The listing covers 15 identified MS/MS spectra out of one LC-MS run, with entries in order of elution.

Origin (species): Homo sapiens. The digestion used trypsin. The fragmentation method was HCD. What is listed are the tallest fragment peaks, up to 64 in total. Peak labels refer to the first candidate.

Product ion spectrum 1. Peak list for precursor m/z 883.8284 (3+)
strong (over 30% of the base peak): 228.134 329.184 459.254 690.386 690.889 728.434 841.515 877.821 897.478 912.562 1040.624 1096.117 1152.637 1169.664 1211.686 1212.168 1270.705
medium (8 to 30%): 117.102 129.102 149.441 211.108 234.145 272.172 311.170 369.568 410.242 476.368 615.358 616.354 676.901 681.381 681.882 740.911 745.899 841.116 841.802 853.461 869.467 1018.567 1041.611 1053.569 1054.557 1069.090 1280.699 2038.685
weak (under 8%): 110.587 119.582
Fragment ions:
mz,ion
234.15,y2
459.25,y4
615.36,y5
728.43,y6
912.56,y8
1040.62,y9
1169.66,y10
1270.71,y11
1211.69,y22 2+
228.13,b2
329.18,b3
897.48,b8
1280.70,b12
690.39,b13 2+
740.91,b14 2+
869.47,b16 2+
1096.12,b20 2+
129.10,y1-H2O
1152.64,y10-NH3
211.11,b2-NH3
311.17,b3-H2O
410.24,b4-H2O
681.38,b13-H2O 2+
681.88,b13-NH3 2+
877.82,parent-H2O 3+
690.89,b13 2+ isotope
Hits:
1) VQTVSPREPASKVTEQALLRPQSK [0.99]
Modifications: none
Theoretical neutral mass: 2648.4610 Da
Bonds covered: 12 of 23
Source protein: Pleckstrin homology domain-containing family A member 1 (PLEKHA1, Q9HB21)
Species: Homo sapiens
Precursor neutral mass: 2648.463 Da

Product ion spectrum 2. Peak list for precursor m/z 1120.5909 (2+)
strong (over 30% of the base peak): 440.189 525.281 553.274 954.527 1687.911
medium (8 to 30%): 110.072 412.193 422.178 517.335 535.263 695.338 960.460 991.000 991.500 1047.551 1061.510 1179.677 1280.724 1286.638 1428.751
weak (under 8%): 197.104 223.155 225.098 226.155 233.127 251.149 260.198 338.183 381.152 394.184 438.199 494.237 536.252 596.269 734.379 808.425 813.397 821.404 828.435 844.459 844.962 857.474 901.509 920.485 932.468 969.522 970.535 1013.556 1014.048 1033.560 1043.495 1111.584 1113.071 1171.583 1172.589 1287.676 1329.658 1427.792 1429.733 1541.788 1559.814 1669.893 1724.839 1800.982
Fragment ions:
mz,ion
260.20,y2
517.34,y5
857.47,y8
954.53,y9
1179.68,y11
1280.72,y12
1427.79,y13
1687.91,y15
844.46,y15 2+
1800.98,y16
969.52,y17 2+
440.19,b4
553.27,b5
813.40,b7
960.46,b8
1061.51,b9
991.00,b18 2+
1669.89,y15-H2O
422.18,b4-H2O
535.26,b5-H2O
536.25,b5-NH3
1043.50,b9-H2O
412.19,a4
525.28,a5
932.47,a8
1111.58,parent-H2O 2+
197.10,int(SH-CO)
223.16,int(HL-CO)
225.10,int(SH)
226.16,int(PK)
251.15,int(HL)
338.18,int(SHL)
438.20,int(PPQD)
596.27,int(PPQDSA)
110.07,immonium H
991.50,b18 2+ isotope
Hits:
1) SQSHLPYFTPKPPQDSAVIK [0.99]
Modifications: none
Theoretical neutral mass: 2239.1637 Da
Bonds covered: 10 of 19
Source protein: Pleckstrin homology domain-containing family A member 1 (PLEKHA1, Q9HB21)
Species: Homo sapiens
Precursor neutral mass: 2239.167 Da

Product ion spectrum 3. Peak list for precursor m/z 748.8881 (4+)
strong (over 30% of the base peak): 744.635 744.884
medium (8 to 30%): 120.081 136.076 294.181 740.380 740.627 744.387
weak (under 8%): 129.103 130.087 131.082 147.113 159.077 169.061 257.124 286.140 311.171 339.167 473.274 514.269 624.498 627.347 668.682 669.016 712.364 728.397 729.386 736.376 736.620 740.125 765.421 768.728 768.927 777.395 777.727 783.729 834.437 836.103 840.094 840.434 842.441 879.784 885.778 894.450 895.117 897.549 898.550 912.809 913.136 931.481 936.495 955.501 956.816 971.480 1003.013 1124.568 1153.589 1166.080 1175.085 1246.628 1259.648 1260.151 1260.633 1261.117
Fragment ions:
mz,ion
147.11,y1
294.18,y2
514.27,y4
627.35,y5
728.40,y6
842.44,y7
971.48,y8
836.10,y19 3+
879.78,y20 3+
912.81,y21 3+
936.50,y22 3+
955.50,y23 3+
257.12,b3
129.10,y1-H2O
130.09,y1-NH3
169.06,b2-NH3
339.17,b4-NH3
1003.01,b16-NH3 2+
1124.57,b18-NH3 2+
1175.09,b19-NH3 2+
1259.65,b21-H2O 2+
1260.15,b21-NH3 2+
744.39,parent-H2O 4+
744.64,parent-NH3 4+
120.08,immonium F
136.08,immonium Y
744.88,parent-NH3 4+ isotope
913.14,y21 3+ isotope
Hits:
1) QGAVMKNWKRRYFQLDENTIGYFK [0.99]
Modifications: none
Theoretical neutral mass: 2991.5178 Da
Bonds covered: 12 of 23
Source protein: Pleckstrin homology domain-containing family A member 1 (PLEKHA1, Q9HB21)
Species: Homo sapiens
Precursor neutral mass: 2991.523 Da

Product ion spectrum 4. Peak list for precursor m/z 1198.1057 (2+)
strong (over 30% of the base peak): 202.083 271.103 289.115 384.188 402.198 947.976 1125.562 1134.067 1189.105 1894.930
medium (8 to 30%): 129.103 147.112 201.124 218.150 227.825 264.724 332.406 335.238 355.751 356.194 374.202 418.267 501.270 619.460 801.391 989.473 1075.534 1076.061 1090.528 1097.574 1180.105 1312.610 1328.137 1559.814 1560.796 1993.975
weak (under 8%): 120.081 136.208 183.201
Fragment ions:
mz,ion
147.11,y1
218.15,y2
418.27,y4
1559.81,y13
1894.93,y16
947.98,y16 2+
1993.98,y17
1097.57,y19 2+
202.08,b2
289.12,b3
402.20,b4
501.27,b5
989.47,b17 2+
129.10,y1-H2O
201.12,y2-NH3
271.10,b3-H2O
384.19,b4-H2O
374.20,a4
1189.11,parent-H2O 2+
120.08,immonium F
Hits:
1) SNSLVSTFTMEKRGFYESLAK [0.90]
Modifications: none
Theoretical neutral mass: 2394.1889 Da
Bonds covered: 8 of 20
Source protein: Pleckstrin homology domain-containing family A member 1 (PLEKHA1, Q9HB21)
Species: Homo sapiens
Precursor neutral mass: 2394.197 Da

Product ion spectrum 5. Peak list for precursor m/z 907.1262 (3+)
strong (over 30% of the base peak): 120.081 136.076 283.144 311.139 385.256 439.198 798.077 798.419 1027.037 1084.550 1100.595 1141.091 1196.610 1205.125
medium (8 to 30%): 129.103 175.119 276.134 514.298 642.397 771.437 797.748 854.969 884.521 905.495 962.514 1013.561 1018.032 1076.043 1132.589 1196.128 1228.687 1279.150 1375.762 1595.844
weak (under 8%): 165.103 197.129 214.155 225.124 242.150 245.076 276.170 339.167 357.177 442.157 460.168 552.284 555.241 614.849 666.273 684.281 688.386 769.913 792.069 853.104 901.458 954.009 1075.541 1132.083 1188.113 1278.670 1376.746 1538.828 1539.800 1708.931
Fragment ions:
mz,ion
175.12,y1
385.26,y3
514.30,y4
642.40,y5
771.44,y6
884.52,y7
1013.56,y8
1100.60,y9
1228.69,y10
614.85,y10 2+
1375.76,y11
688.39,y11 2+
1538.83,y12
769.91,y12 2+
1595.84,y13
798.42,y13 2+
1708.93,y14
854.97,y14 2+
905.50,y15 2+
962.51,y16 2+
1027.04,y17 2+
1084.55,y18 2+
1141.09,y19 2+
1205.13,y20 2+
311.14,b2
439.20,b3
552.28,b4
954.01,y16-NH3 2+
1018.03,y17-H2O 2+
1075.54,y18-H2O 2+
1076.04,y18-NH3 2+
1132.08,y19-H2O 2+
1196.61,y20-NH3 2+
283.14,a2
901.46,parent-NH3 3+
214.16,int(QL-CO)
242.15,int(QL)
245.08,int(DE)
276.13,int(FQ)
276.17,int(FK)
357.18,int(QLD)
460.17,int(DENT)
120.08,immonium F
136.08,immonium Y
1132.59,y19-H2O 2+ isotope
Hits:
1) YFQLDENTIGYFKSELEKEPLR [0.99]
Modifications: none
Theoretical neutral mass: 2718.3541 Da
Bonds covered: 19 of 21
Source protein: Pleckstrin homology domain-containing family A member 1 (PLEKHA1, Q9HB21)
Species: Homo sapiens
Precursor neutral mass: 2718.357 Da

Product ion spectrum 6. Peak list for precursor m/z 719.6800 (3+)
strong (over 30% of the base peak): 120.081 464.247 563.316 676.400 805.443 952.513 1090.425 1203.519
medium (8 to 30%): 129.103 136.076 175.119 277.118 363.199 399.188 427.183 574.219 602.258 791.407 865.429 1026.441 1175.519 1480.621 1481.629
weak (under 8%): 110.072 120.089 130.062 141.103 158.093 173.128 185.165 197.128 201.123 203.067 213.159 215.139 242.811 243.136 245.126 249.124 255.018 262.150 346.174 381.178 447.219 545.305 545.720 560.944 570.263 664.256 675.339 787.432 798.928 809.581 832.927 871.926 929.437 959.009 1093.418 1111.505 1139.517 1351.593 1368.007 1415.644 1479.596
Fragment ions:
mz,ion
175.12,y1
262.15,y2
363.20,y3
464.25,y4
563.32,y5
676.40,y6
805.44,y7
952.51,y8
791.41,y13 2+
158.09,y1-NH3
245.13,y2-NH3
346.17,y3-NH3
447.22,y4-NH3
545.31,y5-H2O
787.43,y7-H2O
427.18,b4-H2O
173.13,int(VT-CO)
185.17,int(IV-CO)
201.12,int(VT)
203.07,int(SD)
213.16,int(IV)
215.14,int(EI-CO)
243.14,int(EI)
249.12,int(FE-CO)
277.12,int(FE)
120.08,immonium F
Hits:
1) Q(+0.98)SDIMMRDNLFEIVTTSR [0.95]
Modifications: deamidation on Q1
Theoretical neutral mass: 2156.0242 Da
Bonds covered: 9 of 17
Source protein: Pleckstrin homology domain-containing family A member 1 (PLEKHA1, Q9HB21)
Species: Homo sapiens
Precursor neutral mass: 2156.018 Da

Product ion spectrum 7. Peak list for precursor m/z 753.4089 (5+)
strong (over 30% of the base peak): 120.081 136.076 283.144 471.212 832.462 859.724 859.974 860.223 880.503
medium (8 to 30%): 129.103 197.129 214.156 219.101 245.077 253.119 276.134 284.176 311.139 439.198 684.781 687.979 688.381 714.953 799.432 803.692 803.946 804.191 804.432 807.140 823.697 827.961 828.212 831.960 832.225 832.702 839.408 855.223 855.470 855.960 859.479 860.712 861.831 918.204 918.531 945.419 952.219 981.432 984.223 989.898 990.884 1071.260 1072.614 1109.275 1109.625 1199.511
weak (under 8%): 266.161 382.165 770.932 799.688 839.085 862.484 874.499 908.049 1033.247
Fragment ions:
mz,ion
284.18,y2
714.95,y12 2+
908.05,y15 2+
1072.61,y18 2+
807.14,y20 3+
880.50,y22 3+
918.20,y23 3+
989.90,y25 3+
1071.26,y27 3+
311.14,b2
439.20,b3
129.10,y1-H2O
266.16,y2-H2O
283.14,a2
120.08,immonium F
136.08,immonium Y
918.53,y23 3+ isotope
Hits:
1) YFQLDENTIGYFKSELEKEPLRVIPLKEVHK [0.90]
Modifications: none
Theoretical neutral mass: 3762.0032 Da
Bonds covered: 11 of 30
Source protein: Pleckstrin homology domain-containing family A member 1 (PLEKHA1, Q9HB21)
Species: Homo sapiens
Precursor neutral mass: 3762.008 Da

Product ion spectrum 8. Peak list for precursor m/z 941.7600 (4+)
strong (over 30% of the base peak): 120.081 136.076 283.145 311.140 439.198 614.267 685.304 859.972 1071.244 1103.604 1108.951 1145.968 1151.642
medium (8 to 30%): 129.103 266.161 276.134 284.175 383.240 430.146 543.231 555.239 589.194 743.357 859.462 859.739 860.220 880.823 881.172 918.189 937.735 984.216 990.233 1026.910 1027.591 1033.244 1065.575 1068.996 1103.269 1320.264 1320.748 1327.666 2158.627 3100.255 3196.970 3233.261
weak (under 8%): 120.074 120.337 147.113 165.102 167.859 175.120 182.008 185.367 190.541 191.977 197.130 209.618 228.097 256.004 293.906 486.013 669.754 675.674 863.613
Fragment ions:
mz,ion
147.11,y1
284.18,y2
383.24,y3
1320.26,y22 2+
918.19,y23 3+
1071.24,y27 3+
1108.95,y28 3+
1151.64,y29 3+
311.14,b2
439.20,b3
129.10,y1-H2O
266.16,y2-H2O
283.15,a2
276.13,int(FQ)
120.08,immonium F
136.08,immonium Y
Hits:
1) YFQLDENTIGYFKSELEKEPLRVIPLKEVHK selected as M+1 [0.90]
Modifications: none
Theoretical neutral mass: 3762.0032 Da
Bonds covered: 8 of 30
Source protein: Pleckstrin homology domain-containing family A member 1 (PLEKHA1, Q9HB21)
Species: Homo sapiens
Precursor neutral mass: 3763.011 Da (M+1 peak)

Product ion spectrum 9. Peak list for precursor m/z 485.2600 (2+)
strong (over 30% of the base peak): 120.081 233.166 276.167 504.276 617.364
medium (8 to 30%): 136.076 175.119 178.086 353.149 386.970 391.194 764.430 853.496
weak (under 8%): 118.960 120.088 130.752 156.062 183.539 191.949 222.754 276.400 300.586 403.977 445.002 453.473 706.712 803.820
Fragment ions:
mz,ion
175.12,y1
276.17,y2
391.19,y3
504.28,y4
617.36,y5
764.43,y6
353.15,b2
178.09,a1
120.08,immonium F
136.08,immonium Y
Hits:
1) (+42.01)-YFILDTR [0.90]
Modifications: acetylation on the N-terminus
Theoretical neutral mass: 968.4967 Da
Bonds covered: 6 of 6
Source protein: Pleckstrin homology domain-containing family A member 1 (PLEKHA1, Q9HB21)
Species: Homo sapiens
Precursor neutral mass: 968.505 Da

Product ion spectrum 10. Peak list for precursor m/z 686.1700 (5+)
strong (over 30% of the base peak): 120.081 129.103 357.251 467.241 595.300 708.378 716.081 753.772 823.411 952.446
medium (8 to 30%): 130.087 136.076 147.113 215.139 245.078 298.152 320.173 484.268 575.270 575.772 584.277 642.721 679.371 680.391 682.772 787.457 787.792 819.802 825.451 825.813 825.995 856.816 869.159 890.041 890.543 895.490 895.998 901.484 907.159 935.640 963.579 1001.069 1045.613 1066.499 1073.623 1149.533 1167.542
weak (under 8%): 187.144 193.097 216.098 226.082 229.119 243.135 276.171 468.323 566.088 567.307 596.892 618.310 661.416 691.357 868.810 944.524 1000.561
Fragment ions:
mz,ion
147.11,y1
357.25,y3
935.64,y8
468.32,y8 2+
596.89,y10 2+
661.42,y11 2+
826.00,y14 2+
890.04,y15 2+
963.58,y16 2+
642.72,y16 3+
1073.62,y18 2+
716.08,y18 3+
753.77,y19 3+
787.46,y20 3+
944.52,y24 3+
320.17,b2
467.24,b3
595.30,b4
298.15,b4 2+
708.38,b5
823.41,b6
952.45,b7
1066.50,b8
1167.54,b9
584.28,b9 2+
129.10,y1-H2O
130.09,y1-NH3
691.36,b5-NH3
1149.53,b9-H2O
575.27,b9-H2O 2+
567.31,a4
680.39,a5
187.14,int(TI-CO)
215.14,int(TI)
216.10,int(NT)
229.12,int(LD)
243.14,int(EL)
245.08,int(DE)
276.17,int(FK)
120.08,immonium F
136.08,immonium Y
575.77,b9-H2O 2+ isotope
787.79,y20 3+ isotope
890.54,y15 2+ isotope
Hits:
1) RYFQLDENTIGYFKSELEKEPLRVIPLK selected as M+1 [0.90]
Modifications: none
Theoretical neutral mass: 3424.8395 Da
Bonds covered: 17 of 27
Source protein: Pleckstrin homology domain-containing family A member 1 (PLEKHA1, Q9HB21)
Species: Homo sapiens
Precursor neutral mass: 3425.814 Da (M+1 peak)

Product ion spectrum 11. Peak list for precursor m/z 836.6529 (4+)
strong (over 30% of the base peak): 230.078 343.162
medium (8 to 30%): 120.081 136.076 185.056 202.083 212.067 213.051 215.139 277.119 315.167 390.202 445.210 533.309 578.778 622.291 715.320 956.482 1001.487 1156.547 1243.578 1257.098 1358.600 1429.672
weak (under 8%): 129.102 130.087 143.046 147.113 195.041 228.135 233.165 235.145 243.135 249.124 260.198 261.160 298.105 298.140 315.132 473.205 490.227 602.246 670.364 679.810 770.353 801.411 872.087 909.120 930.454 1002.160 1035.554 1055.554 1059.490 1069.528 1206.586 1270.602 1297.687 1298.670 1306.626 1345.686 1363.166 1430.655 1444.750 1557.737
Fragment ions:
mz,ion
147.11,y1
260.20,y2
533.31,y4
670.36,y5
801.41,y6
930.45,y7
1059.49,y8
1156.55,y9
578.78,y9 2+
1243.58,y10
622.29,y10 2+
1358.60,y11
679.81,y11 2+
715.32,y12 2+
1206.59,y20 2+
1257.10,y21 2+
1306.63,y22 2+
1363.17,y23 2+
909.12,y23 3+
230.08,b2
343.16,b3
490.23,b4
129.10,y1-H2O
130.09,y1-NH3
770.35,y13-H2O 2+
212.07,b2-H2O
213.05,b2-NH3
473.21,b4-NH3
602.25,b5-NH3
202.08,a2
315.17,a3
215.14,int(EI-CO)
228.14,int(NL)
233.17,int(LF-CO)
243.14,int(EI)
249.12,int(TF)
261.16,int(LF)
277.12,int(FE)
315.13,int(QAD)
390.20,int(LFE)
120.08,immonium F
136.08,immonium Y
Hits:
1) DNLFEIVTTSRTFYVQADSPEEMHSWIK [0.99]
Modifications: none
Theoretical neutral mass: 3342.5867 Da
Bonds covered: 18 of 27
Source protein: Pleckstrin homology domain-containing family A member 1 (PLEKHA1, Q9HB21)
Species: Homo sapiens
Precursor neutral mass: 3342.582 Da

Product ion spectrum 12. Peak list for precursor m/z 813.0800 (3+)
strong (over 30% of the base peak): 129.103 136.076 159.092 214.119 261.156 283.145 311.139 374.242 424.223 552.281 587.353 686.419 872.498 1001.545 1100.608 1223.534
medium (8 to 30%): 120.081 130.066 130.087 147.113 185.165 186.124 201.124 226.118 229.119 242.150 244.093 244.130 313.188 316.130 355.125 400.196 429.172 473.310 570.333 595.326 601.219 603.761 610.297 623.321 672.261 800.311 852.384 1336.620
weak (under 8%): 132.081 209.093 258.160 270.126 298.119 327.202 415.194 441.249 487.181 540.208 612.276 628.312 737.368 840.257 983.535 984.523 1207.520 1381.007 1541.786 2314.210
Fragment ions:
mz,ion
147.11,y1
261.16,y2
374.24,y3
473.31,y4
587.35,y5
686.42,y6
872.50,y7
1001.55,y8
1100.61,y9
311.14,b2
424.22,b3
552.28,b4
623.32,b5
737.37,b6
852.38,b7
1223.53,b10
1336.62,b11
129.10,y1-H2O
130.09,y1-NH3
244.13,y2-NH3
983.54,y8-H2O
984.52,y8-NH3
283.15,a2
595.33,a5
186.12,int(VN-CO)
201.12,int(DL-CO)
214.12,int(VN)
229.12,int(DL)
242.15,int(LQ)
244.09,int(DQ)
298.12,int(EW-H2O)
313.19,int(LQA)
316.13,int(EW)
327.20,int(NVL)
400.20,int(WVN)
429.17,int(QAND)
441.25,int(NVLN)
487.18,int(DQQD)
120.08,immonium F
136.08,immonium Y
159.09,immonium W
Hits:
1) YFLQANDQQDLVEWVNVLNK selected as M+1 [0.90]
Modifications: none
Theoretical neutral mass: 2435.2121 Da
Bonds covered: 16 of 19
Source protein: Pleckstrin homology domain-containing family A member 1 (PLEKHA1, Q9HB21)
Species: Homo sapiens
Precursor neutral mass: 2436.218 Da (M+1 peak)

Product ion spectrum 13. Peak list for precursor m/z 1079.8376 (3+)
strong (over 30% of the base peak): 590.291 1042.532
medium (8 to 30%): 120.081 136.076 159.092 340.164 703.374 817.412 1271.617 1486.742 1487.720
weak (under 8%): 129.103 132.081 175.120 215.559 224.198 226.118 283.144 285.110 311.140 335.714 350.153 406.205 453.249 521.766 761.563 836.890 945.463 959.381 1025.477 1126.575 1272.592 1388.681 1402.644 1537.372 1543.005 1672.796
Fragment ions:
mz,ion
175.12,y1
406.21,y4
590.29,y6
703.37,y7
817.41,y8
945.46,y9
1042.53,y10
521.77,y10 2+
1271.62,y12
1402.64,y13
311.14,b2
1486.74,b12
1672.80,b13
836.89,b13 2+
283.14,a2
226.12,int(PQ)
340.16,int(NPQ)
350.15,int(WY)
453.25,int(PQNL)
120.08,immonium F
136.08,immonium Y
159.09,immonium W
Hits:
1) YFILDTREDSFVWYMDNPQNLPSGSSR [0.90]
Modifications: none
Theoretical neutral mass: 3236.4873 Da
Bonds covered: 12 of 26
Source protein: Pleckstrin homology domain-containing family A member 1 (PLEKHA1, Q9HB21)
Species: Homo sapiens
Precursor neutral mass: 3236.491 Da

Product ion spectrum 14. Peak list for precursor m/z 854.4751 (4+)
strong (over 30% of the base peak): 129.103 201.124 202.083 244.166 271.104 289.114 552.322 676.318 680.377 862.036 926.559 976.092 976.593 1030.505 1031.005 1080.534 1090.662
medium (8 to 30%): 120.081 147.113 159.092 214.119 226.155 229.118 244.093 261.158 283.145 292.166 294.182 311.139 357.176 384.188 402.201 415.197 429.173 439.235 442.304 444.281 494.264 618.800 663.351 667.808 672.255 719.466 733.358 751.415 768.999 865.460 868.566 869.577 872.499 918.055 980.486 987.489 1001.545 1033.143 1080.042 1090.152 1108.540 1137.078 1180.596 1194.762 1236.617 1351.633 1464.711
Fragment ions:
mz,ion
147.11,y1
244.17,y2
444.28,y4
869.58,y8
719.47,y13 2+
769.00,y14 2+
862.04,y15 2+
926.56,y16 2+
976.09,y17 2+
1090.15,y19 2+
292.17,b2
439.24,b3
552.32,b4
680.38,b5
751.42,b6
865.46,b7
980.49,b8
1108.54,b9
1236.62,b10
618.80,b10 2+
1351.63,b11
676.32,b11 2+
1464.71,b12
129.10,y1-H2O
226.16,y2-H2O
918.06,y16-NH3 2+
663.35,b5-NH3
667.81,b11-NH3 2+
201.12,int(TV)
214.12,int(VN)
229.12,int(DL)
244.09,int(DQ)
261.16,int(FL)
283.15,int(YF-CO)
311.14,int(YF)
357.18,int(QDL)
415.20,int(VEW)
429.17,int(QAND)
442.30,int(KITV)
120.08,immonium F
159.09,immonium W
976.59,y17 2+ isotope
1090.66,y19 2+ isotope
Hits:
1) KYFLQANDQQDLVEWVNVLNKAIKITVPK [0.99]
Modifications: none
Theoretical neutral mass: 3413.8711 Da
Bonds covered: 19 of 28
Source protein: Pleckstrin homology domain-containing family A member 1 (PLEKHA1, Q9HB21)
Species: Homo sapiens
Precursor neutral mass: 3413.871 Da

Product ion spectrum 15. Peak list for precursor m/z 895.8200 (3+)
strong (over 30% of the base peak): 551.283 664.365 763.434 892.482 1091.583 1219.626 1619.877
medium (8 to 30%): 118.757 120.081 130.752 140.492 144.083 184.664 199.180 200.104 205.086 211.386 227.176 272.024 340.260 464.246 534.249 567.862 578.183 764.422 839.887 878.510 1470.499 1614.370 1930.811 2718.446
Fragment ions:
mz,ion
464.25,y4
551.28,y5
664.37,y6
763.43,y7
892.48,y8
1091.58,y10
1219.63,y11
227.18,b2
340.26,b3
534.25,y5-NH3
878.51,b8-NH3
199.18,a2
200.10,int(AQ)
Hits:
1) LLLAQEVQLDQTLQAQEVLSTTSR selected as M+1 [0.85]
Modifications: none
Theoretical neutral mass: 2683.4392 Da
Bonds covered: 9 of 23
Source protein: Scavenger receptor class A member 3 (SCARA3, Q6AZY7)
Species: Homo sapiens
Precursor neutral mass: 2684.438 Da (M+1 peak)